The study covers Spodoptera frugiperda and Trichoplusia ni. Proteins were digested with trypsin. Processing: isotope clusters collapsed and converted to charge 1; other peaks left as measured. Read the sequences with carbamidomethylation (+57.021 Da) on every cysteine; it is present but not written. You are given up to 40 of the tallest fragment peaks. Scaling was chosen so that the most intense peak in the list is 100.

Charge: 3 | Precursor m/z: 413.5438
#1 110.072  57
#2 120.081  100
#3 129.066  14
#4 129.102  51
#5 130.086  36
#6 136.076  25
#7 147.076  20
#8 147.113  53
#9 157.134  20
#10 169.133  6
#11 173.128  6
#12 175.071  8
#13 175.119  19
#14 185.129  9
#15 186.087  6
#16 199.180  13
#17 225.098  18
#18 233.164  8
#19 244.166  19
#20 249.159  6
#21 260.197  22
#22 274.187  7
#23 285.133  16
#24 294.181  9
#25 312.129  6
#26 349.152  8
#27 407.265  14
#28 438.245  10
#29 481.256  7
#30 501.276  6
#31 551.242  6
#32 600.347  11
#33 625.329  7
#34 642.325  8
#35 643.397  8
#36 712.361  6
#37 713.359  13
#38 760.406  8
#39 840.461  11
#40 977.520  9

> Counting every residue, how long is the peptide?
The peptide has 11 residues.

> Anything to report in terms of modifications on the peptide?
Modifications to report: none.

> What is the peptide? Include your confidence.
1. SSSHANTFFLK - 0.99

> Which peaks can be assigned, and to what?
110.072: H immonium, 120.081: F immonium, 129.102: y1-H2O, 130.086: y1-NH3, 147.076: a2, 147.113: y1, 175.071: b2, 186.087: int(AN), 225.098: int(SH), 260.197: y2, 312.129: int(SSH), 407.265: y3, 840.461: y7, 977.520: y8

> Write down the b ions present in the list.
b2.

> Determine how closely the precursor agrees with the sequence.
theoretical_mz=413.5437; error=+0.4 ppm.

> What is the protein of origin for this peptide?
Trafficking protein particle complex subunit 11 (LOC118265818, A0A9R0CZH8, Spodoptera frugiperda), residues 814 to 824 (other genes whose proteins hold it: 1).

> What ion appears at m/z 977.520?
The ion y8 gives the peak at m/z 977.520; it corresponds to the last 8 residues (HANTFFLK), charge 1+.